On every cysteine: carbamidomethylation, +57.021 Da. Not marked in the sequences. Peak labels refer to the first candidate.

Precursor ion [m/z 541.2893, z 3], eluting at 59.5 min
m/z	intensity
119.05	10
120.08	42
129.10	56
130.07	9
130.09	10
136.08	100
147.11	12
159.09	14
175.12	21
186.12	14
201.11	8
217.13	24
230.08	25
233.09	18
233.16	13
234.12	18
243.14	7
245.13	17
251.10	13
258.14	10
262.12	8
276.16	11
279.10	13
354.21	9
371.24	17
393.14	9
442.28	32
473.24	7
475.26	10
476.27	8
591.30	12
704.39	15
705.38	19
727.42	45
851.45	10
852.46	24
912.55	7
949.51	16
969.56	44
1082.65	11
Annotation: 175.12 [y1 +R] | 371.24 [y3 +PV] | 186.12 [y3^2] | 442.28 [y4 +A] | 727.42 [y6 +WV] | 912.55 [y8 +GK] | 969.56 [y9 +G] | 1082.65 [y10 +I] | 279.10 [b2 +YD] | 393.14 [b3 +N] | 354.21 [y3-NH3] | 251.10 [a2] | 230.08 [DN internal] | 234.12 [NF-CO internal] | 243.14 [GGK internal] | 262.12 [NF internal] | 120.08 [F immonium] | 136.08 [Y immonium] | 159.09 [W immonium]
Top hit: YDNFIGGKWVAPVR (0.99)
Modifications: none
Elemental formula: C77H112N20O19
Error: +3.0 ppm
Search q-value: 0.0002
Measured neutral mass: 1620.846 Da
Residues the ladder does not order: Y1-D2, G7-K8, W9-V10, P12-V13

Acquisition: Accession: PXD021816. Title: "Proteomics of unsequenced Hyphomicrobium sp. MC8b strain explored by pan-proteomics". In terms of species, the sample is from Hyphomicrobium sp. MC8b. The digest was prepared with trypsin. Tandem mass spectra were obtained on Q Exactive HF.